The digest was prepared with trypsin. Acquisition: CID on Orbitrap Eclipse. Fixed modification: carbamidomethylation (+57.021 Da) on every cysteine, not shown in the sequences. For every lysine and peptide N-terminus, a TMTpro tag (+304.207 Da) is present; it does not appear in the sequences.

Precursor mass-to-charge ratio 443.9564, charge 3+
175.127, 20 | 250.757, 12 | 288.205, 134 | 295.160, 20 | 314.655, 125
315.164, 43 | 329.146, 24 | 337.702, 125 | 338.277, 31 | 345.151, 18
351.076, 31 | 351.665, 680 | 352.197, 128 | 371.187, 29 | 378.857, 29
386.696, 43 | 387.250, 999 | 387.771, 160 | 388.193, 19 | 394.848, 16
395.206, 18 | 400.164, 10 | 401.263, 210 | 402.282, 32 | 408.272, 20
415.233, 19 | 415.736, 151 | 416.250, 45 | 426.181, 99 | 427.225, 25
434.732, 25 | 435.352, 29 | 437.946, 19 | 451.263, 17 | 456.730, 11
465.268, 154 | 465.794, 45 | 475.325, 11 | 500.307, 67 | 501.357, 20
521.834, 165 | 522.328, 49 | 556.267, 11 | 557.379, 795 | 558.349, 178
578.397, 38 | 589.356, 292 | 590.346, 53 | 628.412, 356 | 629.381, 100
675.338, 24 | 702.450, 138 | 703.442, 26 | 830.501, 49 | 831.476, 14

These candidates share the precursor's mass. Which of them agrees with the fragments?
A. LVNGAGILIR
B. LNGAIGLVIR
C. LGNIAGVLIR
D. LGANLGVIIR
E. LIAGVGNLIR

The answer is C. Number of matched b and y ions: 1 for A, 4 for B, 7 for C, 4 for D and 1 for E.

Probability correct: 99%
Matched peaks: y2 (288.21); y5 (557.38); y6 (628.41); b2 (475.33); b3 (589.36); b4 (702.45); b6 (830.50); precursor-H2O³⁺ (437.95); b4 M+1 (703.44)